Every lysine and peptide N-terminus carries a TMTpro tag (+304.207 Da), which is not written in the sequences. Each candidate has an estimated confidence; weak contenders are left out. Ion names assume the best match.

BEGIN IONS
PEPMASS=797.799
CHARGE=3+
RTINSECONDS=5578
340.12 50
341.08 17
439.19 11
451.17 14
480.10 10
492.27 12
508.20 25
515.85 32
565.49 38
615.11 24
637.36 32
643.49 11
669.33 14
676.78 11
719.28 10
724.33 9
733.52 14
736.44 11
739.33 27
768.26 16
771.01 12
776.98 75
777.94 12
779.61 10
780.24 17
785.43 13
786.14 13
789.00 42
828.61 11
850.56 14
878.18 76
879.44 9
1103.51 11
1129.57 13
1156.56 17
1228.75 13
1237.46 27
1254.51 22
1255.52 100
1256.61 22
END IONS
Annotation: 451.17 y1 +K, 508.20 y2 +G, 637.36 y3 +E, 736.44 y4 +V, 850.56 y5 +N, 515.85 b7++, 1129.57 b8 +V, 565.49 b8++, 1228.75 b9 +V, 615.11 b9++, 643.49 b10++ +G, 828.61 b13++ +QQN, 878.18 b14++ +V, 719.28 y4-NH3 or a4
Peptide: NISQVIAVVGQQNVEGK - very likely, 90%
Monoisotopic mass: 2390.3779 Da; Backbone bonds with an ion: 9 of 16; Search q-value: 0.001; From protein: DNA-directed RNA polymerase II subunit RPB1 (Polr2a, P08775); Specificity: one end was not made by the enzyme

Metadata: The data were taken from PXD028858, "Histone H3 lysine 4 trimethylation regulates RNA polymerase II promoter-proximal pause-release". organism=Mus musculus. Cell lysates immunoprecipitated with anti-RNAPII (8WG16) or IgG, on-bead trypsin/LysC digestion, TMTpro labelling, pooled, high-pH reversed-phase fractionation into 4 fractions plus unfractionated; nanoAcquity LC on Orbitrap Fusion Lumos. Conditions of this sample: strain: E14 embryonic stem cells, DPY30-mAID; material: cells; extract: immunoprecipitate; mixed conditions: vehicle (DMSO) 0 h and auxin 8 h; anti-RNA polymerase II and IgG control pull-downs. The protease used was trypsin. These are CID spectra acquired on Orbitrap Fusion Lumos. Fragments were measured at unit resolution, so match them within 0.5 m/z.